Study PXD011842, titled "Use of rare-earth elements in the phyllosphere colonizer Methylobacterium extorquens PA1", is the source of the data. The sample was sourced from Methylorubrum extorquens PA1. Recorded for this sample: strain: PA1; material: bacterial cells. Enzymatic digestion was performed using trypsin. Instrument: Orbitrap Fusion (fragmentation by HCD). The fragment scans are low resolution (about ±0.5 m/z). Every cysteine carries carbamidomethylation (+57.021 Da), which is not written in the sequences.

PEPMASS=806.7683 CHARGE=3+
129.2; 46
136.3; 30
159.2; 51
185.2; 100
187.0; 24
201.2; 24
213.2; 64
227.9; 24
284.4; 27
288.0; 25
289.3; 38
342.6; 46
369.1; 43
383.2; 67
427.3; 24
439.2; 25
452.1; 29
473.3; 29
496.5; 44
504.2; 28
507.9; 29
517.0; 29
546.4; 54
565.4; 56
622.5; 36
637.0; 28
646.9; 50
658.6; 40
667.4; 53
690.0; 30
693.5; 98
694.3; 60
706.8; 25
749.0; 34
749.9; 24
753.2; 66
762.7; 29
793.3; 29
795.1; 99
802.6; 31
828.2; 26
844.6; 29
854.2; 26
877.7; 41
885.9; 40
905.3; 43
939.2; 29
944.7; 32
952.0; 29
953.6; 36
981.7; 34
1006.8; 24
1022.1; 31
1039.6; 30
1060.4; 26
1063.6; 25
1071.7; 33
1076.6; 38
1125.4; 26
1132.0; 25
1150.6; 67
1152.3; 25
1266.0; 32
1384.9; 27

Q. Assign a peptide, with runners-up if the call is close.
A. LVVALSGVESEAISGEALQYLNR
How sure: almost certain
Could also be: none close

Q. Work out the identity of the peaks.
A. 289.3 y2; 565.4 y4; 693.5 y5; 877.7 y7; 439.2 y7++; 1006.8 y8; 504.2 y8++; 1063.6 y9; 1150.6 y10; 213.2 b2; 383.2 b4; 496.5 b5; 706.8 b15++; 622.5 b7-H2O; 762.7 b16-H2O++; 185.2 a2; 284.4 a3; 136.3 imm Y

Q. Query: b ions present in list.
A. b2, b4, b5 and b15.

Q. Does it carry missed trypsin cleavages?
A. Zero missed sites.

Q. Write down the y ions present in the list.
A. y2, y4, y5, y7, y8, y9 and y10.